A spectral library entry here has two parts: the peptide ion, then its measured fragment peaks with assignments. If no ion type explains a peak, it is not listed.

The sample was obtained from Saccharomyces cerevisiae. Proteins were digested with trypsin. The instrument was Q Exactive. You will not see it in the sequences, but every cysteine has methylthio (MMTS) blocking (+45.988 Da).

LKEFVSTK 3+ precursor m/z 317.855
72.0813:1.00 V immonium
74.0604:0.04 y1++
84.0447:0.03 E-H2O immonium
84.0811:0.42 K-NH3 immonium
86.0968:0.42 L/I immonium
101.1075:0.01 K immonium
102.0552:0.05 E immonium
116.0705:0.03 y2-NH3++
120.0807:0.30 F immonium
129.1019:0.33 y1-H2O
130.0859:0.19 y1-NH3
147.1124:0.34 y1
161.0907:0.04 int ST-CO
189.0862:0.03 int ST
230.1491:0.04 y2-H2O
240.1335:0.05 int KE-H2O
242.1857:0.03 b2
248.1597:0.10 y2
258.1436:0.08 int KE
335.1912:0.34 y3
353.2181:0.01 b3-H2O
371.2275:0.05 b3
387.2027:0.02 int KEF-H2O
405.2117:0.04 int KEF
411.2264:0.01 y7-NH3++
419.7364:0.03 y7++
434.2597:0.02 y4
518.2967:0.06 b4
581.3277:0.01 y5
710.3679:0.03 y6
Confidence in the match: confident, 99%

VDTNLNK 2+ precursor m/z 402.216
72.0811:1.00 V immonium
74.0604:0.06 T immonium
84.0809:0.38 K-NH3 immonium
86.0966:0.49 L/I immonium
87.0554:0.09 N immonium
88.0395:0.10 D immonium
129.1018:0.33 y1-H2O
130.0857:0.07 y1-NH3
147.1120:0.14 y1
187.1069:0.12 a2
215.1010:0.09 b2
261.1544:0.09 y2
331.1230:0.04 int DTN
374.2395:0.04 y3
488.2807:0.04 y4
589.3322:0.11 y5
686.3419:0.03 y6-H2O
704.3545:0.10 y6
Confidence in the match: confident, 99%

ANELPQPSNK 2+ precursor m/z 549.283
84.0448:0.07 E-H2O immonium
84.0811:0.83 K-NH3 immonium
86.0967:1.00 L/I immonium
87.0556:0.25 N immonium
101.0712:0.08 Q immonium
129.1020:0.56 y1-H2O
130.0862:0.13 y1-NH3
147.1127:0.17 y1
169.0605:0.13 b2-NH3
186.0868:0.30 b2
298.1016:0.12 b3-NH3
315.1290:0.28 b3
357.1763:0.04 int NEL
445.2389:0.51 y4
670.3508:0.48 y6
783.4338:0.08 y7
Confidence in the match: confident, 99%

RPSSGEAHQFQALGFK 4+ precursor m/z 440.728
129.1023:1.00 y1-H2O
130.0862:0.50 y1-NH3
147.1128:0.78 y1
254.1616:0.21 b2
294.1806:0.15 y2
351.2024:0.41 y3
464.2864:0.31 y4
475.7264:0.43 b9++
535.3238:0.25 y5
549.2608:0.30 b10++
613.2877:0.13 b11++
685.3235:0.14 b7
822.3850:0.18 b8
Confidence in the match: confident, 99%